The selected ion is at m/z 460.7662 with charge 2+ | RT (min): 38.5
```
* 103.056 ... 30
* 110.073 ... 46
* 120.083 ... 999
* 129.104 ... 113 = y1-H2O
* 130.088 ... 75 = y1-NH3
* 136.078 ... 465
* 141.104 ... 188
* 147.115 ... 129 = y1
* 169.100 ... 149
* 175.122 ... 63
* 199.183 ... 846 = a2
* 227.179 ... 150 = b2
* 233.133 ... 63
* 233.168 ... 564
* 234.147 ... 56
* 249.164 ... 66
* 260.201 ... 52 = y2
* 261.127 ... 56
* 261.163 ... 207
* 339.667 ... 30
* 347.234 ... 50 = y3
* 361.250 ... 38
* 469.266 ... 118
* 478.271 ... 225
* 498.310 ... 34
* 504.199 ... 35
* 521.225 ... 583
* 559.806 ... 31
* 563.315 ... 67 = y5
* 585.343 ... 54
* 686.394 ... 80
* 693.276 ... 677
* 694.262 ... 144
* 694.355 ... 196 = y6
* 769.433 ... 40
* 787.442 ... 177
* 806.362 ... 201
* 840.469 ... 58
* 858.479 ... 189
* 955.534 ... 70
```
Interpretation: IIMSESLK (almost certain, 99%)
Modified residues: none | Molecular formula: C40H73N9O13S | Calculated monoisotopic mass: 919.5049 Da | Mass error: +14.1 ppm | Explained intensity: 23% | Backbone bonds with an ion: 5 of 7 | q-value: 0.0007 | Precursor neutral mass: 919.518 Da | Order taken from the database: S4-E5
Probably co-isolated: FLYPATTSHTLK (3+, m/z 460.26): b2 at 261.16 | y3 at 361.25 | y4 at 498.31 | y5 at 585.34 | y6 at 686.39 | y7 at 787.44 | y8 at 858.48 | y9 at 955.53

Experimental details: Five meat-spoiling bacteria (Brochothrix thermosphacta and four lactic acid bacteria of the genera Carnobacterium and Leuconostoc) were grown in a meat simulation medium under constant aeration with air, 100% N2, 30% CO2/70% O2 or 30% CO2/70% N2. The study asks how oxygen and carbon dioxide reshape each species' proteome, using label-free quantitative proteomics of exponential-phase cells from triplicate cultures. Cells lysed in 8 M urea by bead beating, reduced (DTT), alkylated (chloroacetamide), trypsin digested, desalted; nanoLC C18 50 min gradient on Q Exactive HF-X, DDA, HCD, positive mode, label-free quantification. Sample conditions: material: bacterial cells; medium: meat simulation medium; time: exponential growth phase. Cleavage enzyme: trypsin. Fragmentation by HCD; spectra measured on Q Exactive HF-X.